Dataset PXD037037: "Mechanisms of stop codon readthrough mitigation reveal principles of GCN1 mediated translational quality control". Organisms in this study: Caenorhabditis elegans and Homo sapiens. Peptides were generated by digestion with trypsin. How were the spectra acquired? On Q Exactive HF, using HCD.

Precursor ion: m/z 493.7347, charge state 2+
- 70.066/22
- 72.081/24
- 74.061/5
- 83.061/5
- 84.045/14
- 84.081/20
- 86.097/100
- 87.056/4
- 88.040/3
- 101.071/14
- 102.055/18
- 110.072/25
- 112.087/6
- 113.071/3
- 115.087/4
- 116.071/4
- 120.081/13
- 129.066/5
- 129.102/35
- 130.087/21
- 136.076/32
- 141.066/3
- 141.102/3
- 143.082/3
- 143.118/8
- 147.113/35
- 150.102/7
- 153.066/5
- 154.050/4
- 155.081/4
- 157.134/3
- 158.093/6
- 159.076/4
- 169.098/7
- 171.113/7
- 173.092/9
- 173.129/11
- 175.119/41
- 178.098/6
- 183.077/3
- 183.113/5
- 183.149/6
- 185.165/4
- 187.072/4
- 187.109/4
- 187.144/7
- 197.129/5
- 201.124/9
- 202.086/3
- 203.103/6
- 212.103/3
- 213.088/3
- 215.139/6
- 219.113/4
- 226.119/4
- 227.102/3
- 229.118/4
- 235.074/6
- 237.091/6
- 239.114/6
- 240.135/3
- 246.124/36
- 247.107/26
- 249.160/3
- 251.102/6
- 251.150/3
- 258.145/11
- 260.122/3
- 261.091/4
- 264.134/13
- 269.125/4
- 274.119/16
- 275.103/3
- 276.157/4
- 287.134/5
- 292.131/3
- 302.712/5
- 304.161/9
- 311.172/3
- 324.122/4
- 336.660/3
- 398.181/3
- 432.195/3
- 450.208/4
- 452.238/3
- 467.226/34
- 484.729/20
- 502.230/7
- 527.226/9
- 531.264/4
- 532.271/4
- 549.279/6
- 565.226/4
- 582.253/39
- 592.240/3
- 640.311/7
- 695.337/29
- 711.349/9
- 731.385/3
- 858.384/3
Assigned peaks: immonium E-H2O at 84.045, immonium L/I at 86.097, immonium D at 88.040, a1 at 101.071, immonium E at 102.055, immonium R-NH3 at 112.087, immonium Y at 136.076, y1-NH3 at 158.093, y1 at 175.119, a2 at 264.134, b2-H2O at 274.119, b2-NH3 at 275.103, y2-NH3 at 287.134, b2 at 292.131, y2 at 304.161, y3 at 467.226, precursor-H2O++ at 484.729, b4-H2O at 502.230, y4-NH3 at 565.226, y4 at 582.253, y5 at 695.337
Assignment: QYIDYER
Assignment confidence: 99%
Chemical formula: C44H63N11O15
Theoretical neutral mass: 985.4505 Da
Precursor error: +4.4 ppm
Explained intensity: 42%
Bond coverage: 5 of 6
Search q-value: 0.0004
Source protein: Xenotropic and polytropic retrovirus receptor 1 homolog (CELE_Y39A1A.22, Q9XX10)
Residues: 18-24